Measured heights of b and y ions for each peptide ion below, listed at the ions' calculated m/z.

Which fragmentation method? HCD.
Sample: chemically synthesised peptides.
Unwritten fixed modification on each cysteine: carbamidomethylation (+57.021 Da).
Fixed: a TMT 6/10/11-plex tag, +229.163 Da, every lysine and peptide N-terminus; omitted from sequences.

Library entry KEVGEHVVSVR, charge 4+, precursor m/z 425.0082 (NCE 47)
[175.12]=8998 (y1+)|[274.19]=1000 (y2+)|[294.22]=1500 (b1++)|[348.71]=100 (y6++)|[358.74]=9999 (b2++)|[361.22]=4399 (y3+)|[380.23]=400 (b6+++)|[408.27]=3501 (b3++)|[436.78]=6298 (b4++)|[460.29]=7997 (y4+)
[501.31]=5497 (b5++)|[559.36]=3100 (y5+)|[569.83]=400 (b6++)|[587.43]=500 (b1+)|[696.42]=300 (y6+)|[716.47]=1000 (b2+)|[872.56]=500 (b4+)|[882.48]=100 (y8+)|[1001.60]=500 (b5+)

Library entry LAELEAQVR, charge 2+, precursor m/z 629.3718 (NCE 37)
[175.12]=9301 (y1+)|[274.19]=700 (y2+)|[343.25]=8197 (b1+)|[402.25]=500 (y3+)|[414.29]=2500 (b2+)|[473.28]=5400 (y4+)|[543.33]=6000 (b3+)|[602.33]=900 (y5+)|[656.42]=4799 (b4+)|[715.41]=3601 (y6+)
[785.46]=8398 (b5+)|[844.45]=2199 (y7+)|[856.50]=4299 (b6+)|[915.49]=9999 (y8+)|[984.56]=3501 (b7+)|[1083.62]=2600 (b8+)

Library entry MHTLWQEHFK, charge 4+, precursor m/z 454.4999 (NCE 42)
[249.64]=3899 (b2++)|[300.16]=3000 (b3++)|[330.71]=2700 (y3++)|[356.70]=400 (b4++)|[361.21]=9999 (b1+)|[376.28]=9301 (y1+)|[395.23]=200 (y4++)|[449.74]=400 (b5++)|[459.26]=100 (y5++)|[498.27]=3701 (b2+)
[513.77]=300 (b6++)|[523.34]=8300 (y2+)|[552.30]=300 (y6++)|[599.32]=1100 (b3+)|[660.40]=1500 (y3+)|[712.40]=700 (b4+)|[789.45]=700 (y4+)|[898.48]=100 (b5+)|[917.50]=100 (y5+)

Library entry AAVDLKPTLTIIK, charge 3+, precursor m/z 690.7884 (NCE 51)
[301.21]=5097 (b1+)|[372.24]=5200 (b2+)|[376.28]=3501 (y1+)|[471.31]=1600 (b3+)|[489.36]=2199 (y2+)|[528.84]=1200 (b6++)|[577.37]=200 (b7++)|[586.34]=9999 (b4+)|[602.44]=700 (y3+)|[627.89]=400 (b8++)
[684.44]=200 (b9++)|[699.42]=1300 (b5+)|[703.49]=600 (y4+)|[816.58]=200 (y5+)|[1014.68]=300 (y7+)|[1056.68]=100 (b6+)

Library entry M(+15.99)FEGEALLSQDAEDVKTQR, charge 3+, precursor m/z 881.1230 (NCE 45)
[175.12]=9799 (y1+)|[303.18]=2600 (y2+)|[377.21]=3100 (b1+)|[381.25]=1100 (y4++)|[404.23]=3200 (y3+)|[430.78]=6498 (y5++)|[488.29]=1300 (y6++)|[524.27]=1500 (b2+)|[552.81]=300 (y7++)|[588.33]=5600 (y8++)
[645.85]=300 (y9++)|[653.32]=1999 (b3+)|[709.88]=400 (y10++)|[710.34]=2300 (b4+)|[753.39]=900 (y11++)|[809.93]=500 (y12++)|[839.38]=6201 (b5+)|[860.55]=9999 (y5+)|[866.48]=300 (y13++)|[901.99]=400 (y14++)
[910.42]=4799 (b6+)|[975.58]=3100 (y6+)|[1023.50]=1300 (b7+)|[1104.62]=1400 (y7+)|[1136.59]=400 (b8+)|[1175.66]=5898 (y8+)|[1290.69]=2500 (y9+)|[1351.68]=400 (b10+)|[1418.74]=1000 (y10+)|[1505.78]=3000 (y11+)
[1618.86]=1300 (y12+)|[1731.94]=200 (y13+)|[1802.98]=200 (y14+)

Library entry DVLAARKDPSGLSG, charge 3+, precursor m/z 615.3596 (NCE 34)
[163.07]=4001 (y2+)|[345.20]=5000 (b1+)|[428.27]=1000 (b6++)|[444.27]=2001 (b2+)|[517.26]=7002 (y6+)|[557.35]=2001 (b3+)|[628.39]=2001 (b4+)|[664.41]=9999 (b8++)|[750.44]=3000 (y13++)

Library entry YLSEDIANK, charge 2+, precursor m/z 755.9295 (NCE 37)
[376.28]=3798 (y1+)|[393.23]=7699 (b1+)|[490.32]=3401 (y2+)|[506.32]=2900 (b2+)|[561.36]=3501 (y3+)|[593.35]=1500 (b3+)|[674.44]=3798 (y4+)|[722.39]=1400 (b4+)|[789.47]=1400 (y5+)|[837.42]=9999 (b5+)
[918.51]=800 (y6+)|[950.50]=2099 (b6+)|[1005.54]=2700 (y7+)|[1021.54]=1700 (b7+)|[1118.63]=1999 (y8+)|[1135.58]=1200 (b8+)

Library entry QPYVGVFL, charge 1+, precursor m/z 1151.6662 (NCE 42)
[279.17]=500 (y2+)|[358.23]=9999 (b1+)|[455.28]=1700 (b2+)|[618.34]=1700 (b3+)|[717.41]=500 (b4+)|[774.43]=500 (b5+)